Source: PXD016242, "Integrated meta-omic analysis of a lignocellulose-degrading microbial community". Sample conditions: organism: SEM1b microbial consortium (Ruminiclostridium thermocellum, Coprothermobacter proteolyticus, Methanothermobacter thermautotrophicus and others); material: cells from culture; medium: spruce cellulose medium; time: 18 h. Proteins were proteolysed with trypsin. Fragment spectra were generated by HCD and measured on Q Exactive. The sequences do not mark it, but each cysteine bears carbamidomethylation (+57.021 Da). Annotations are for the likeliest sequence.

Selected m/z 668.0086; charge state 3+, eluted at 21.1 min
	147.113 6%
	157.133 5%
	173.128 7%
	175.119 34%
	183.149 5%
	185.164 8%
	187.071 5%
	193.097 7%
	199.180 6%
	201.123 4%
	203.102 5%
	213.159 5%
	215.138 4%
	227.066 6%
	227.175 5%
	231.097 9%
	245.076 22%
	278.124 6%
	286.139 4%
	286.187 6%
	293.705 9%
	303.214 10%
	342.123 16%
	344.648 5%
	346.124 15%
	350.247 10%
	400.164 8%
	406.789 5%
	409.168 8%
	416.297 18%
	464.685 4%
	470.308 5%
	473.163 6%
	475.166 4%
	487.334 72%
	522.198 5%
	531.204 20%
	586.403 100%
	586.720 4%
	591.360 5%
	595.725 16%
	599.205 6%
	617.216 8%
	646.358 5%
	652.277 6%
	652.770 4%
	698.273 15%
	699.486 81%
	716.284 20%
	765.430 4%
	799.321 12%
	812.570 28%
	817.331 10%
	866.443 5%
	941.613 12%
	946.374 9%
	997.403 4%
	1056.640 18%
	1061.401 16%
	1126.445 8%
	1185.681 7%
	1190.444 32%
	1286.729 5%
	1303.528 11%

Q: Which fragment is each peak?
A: y1 (175.119), y2 (303.214), y3 (416.297), y4 (487.334), y5 (586.403), y5^2 (293.705), y6 (699.486), y6^2 (350.247), y7 (812.570), y7^2 (406.789), y8 (941.613), y9 (1056.640), y10 (1185.681), y11 (1286.729), y14^2 (765.430), b3 (342.123), b4 (473.163), b6 (617.216), b7 (716.284), b8 (817.331), b8^2 (409.168), b9 (946.374), b10 (1061.401), b10^2 (531.204), b11 (1190.444), b11^2 (595.725), b12 (1303.528), y2-NH3 (286.187), y4-NH3 (470.308), b3-CH4SO (278.124), b6-H2O (599.205), b7-H2O (698.273), b8-H2O (799.321), b8-H2O^2 (400.164), b9-H2O^2 (464.685), b10-CH4SO (997.403), b10-H2O^2 (522.198), b11-CH4SO (1126.445), b11-H2O^2 (586.720), internal VT-CO (173.128), internal LV-CO (185.164), internal LL-CO (199.180), internal VT (201.123), internal TE-CO (203.102), internal LV (213.159), internal ED-H2O (227.066), internal LL (227.175), internal TE (231.097), internal ED (245.076), internal TED (346.124), internal TEDE (475.166)

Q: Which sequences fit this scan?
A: M[Oxidation]GHMGSVTEDELLVALKR (98%)

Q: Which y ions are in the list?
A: y1, y2, y3, y4, y5, y6, y7, y8, y9, y10, y11 and y14.

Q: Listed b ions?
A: b3, b4, b6, b7, b8, b9, b10, b11 and b12.